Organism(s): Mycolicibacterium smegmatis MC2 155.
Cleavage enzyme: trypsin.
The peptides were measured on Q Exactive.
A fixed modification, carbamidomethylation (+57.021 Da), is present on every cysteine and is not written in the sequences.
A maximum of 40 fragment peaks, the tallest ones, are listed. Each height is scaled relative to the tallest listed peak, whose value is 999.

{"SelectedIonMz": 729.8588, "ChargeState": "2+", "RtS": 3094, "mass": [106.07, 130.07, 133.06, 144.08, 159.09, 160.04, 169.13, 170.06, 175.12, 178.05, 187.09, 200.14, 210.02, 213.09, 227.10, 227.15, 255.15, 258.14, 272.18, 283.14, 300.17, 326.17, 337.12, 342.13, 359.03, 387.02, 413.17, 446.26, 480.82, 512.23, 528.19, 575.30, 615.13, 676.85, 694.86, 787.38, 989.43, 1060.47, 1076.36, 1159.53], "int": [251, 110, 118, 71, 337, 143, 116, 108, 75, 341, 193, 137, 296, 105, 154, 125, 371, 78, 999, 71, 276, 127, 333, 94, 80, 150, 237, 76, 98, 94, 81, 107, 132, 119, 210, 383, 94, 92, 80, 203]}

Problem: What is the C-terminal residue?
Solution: K, lysine.

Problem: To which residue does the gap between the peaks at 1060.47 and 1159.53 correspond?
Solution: The gap is 99.06, which matches valine (V), residue mass 99.07.

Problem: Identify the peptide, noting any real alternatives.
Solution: WIVASDPDEAVEK
Assignment confidence: 99%

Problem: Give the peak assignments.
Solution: {"159.09": "imm(W)", "258.14": "y2-18", "272.18": "a2", "300.17": "b2", "342.13": "internal-PDE", "446.26": "y4", "512.23": "internal-PDEAV", "575.30": "y5", "787.38": "y7", "989.43": "y9", "1060.47": "y10", "1159.53": "y11"}

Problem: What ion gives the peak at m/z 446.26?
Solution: The signal at m/z 446.26 corresponds to y4, namely the last 4 residues (AVEK), charge 1+.

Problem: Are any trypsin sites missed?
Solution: No.

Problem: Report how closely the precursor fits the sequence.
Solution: Theoretical m/z = 729.8592, thus error = -0.5 ppm.

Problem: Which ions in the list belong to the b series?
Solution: b2.